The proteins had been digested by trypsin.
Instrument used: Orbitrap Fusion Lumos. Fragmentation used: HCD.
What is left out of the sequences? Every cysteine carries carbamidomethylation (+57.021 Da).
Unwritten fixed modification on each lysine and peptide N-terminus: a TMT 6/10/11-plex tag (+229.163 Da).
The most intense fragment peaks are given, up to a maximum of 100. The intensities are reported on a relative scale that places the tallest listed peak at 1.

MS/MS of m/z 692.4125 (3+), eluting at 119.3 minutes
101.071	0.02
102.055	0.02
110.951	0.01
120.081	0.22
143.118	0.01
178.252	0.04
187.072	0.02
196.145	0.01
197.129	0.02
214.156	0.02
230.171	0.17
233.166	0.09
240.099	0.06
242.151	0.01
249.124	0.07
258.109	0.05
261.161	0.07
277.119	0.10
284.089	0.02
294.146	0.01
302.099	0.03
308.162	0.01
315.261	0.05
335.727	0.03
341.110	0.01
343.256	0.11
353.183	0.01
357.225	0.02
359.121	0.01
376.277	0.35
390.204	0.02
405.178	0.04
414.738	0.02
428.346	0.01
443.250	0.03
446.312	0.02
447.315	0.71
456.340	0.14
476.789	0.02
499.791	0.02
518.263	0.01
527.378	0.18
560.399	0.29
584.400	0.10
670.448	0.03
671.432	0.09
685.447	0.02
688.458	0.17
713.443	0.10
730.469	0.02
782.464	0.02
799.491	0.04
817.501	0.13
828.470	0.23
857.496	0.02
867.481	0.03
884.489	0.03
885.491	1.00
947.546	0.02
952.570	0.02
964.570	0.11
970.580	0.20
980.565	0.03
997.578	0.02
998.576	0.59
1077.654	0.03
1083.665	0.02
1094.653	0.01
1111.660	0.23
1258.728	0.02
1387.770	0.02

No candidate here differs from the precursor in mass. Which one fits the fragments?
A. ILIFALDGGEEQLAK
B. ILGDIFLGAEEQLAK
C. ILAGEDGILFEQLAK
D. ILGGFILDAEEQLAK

C. b and y ions matched to peaks: 9 for A, 9 for B, 18 for C and 9 for D.

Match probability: 99%
What each peak is:
ion	m/z
y1+ +K	376.277
y2+ +A	447.315
y3+ +L	560.399
y4+ +Q	688.458
y5+ +E	817.501
y6+ +F	964.570
y7+ +L	1077.654
b1+ +I	343.256
b2+ +L	456.340
b3+ +A	527.378
b4+ +G	584.400
b5+ +E	713.443
b6+ +D	828.470
b7+ +G	885.491
b8+ +I	998.576
b9+ +L	1111.660
b10+ +F	1258.728
b11+ +E	1387.770
y4-H2O+	670.448
y4-NH3+	671.432
y5-H2O+	799.491
y6-NH3+	947.546
b7-H2O+	867.481
b8-H2O+	980.565
a1+	315.261
a2+	428.346
a5+	685.447
a7+	857.496
a8+	970.580
a9+	1083.665
internal GE	187.072
internal QL-CO	214.156
internal LF-CO	233.166
internal EQ-H2O	240.099
internal QL	242.151
internal FE-CO	249.124
internal EQ	258.109
internal LF	261.161
internal FE	277.119
internal GED-H2O	284.089
internal GED	302.099
internal GEDG	359.121
internal LFE	390.204
internal FEQ	405.178
internal LFEQ	518.263
imm(Q)	101.071
imm(E)	102.055
imm(F)	120.081
whole tag	230.171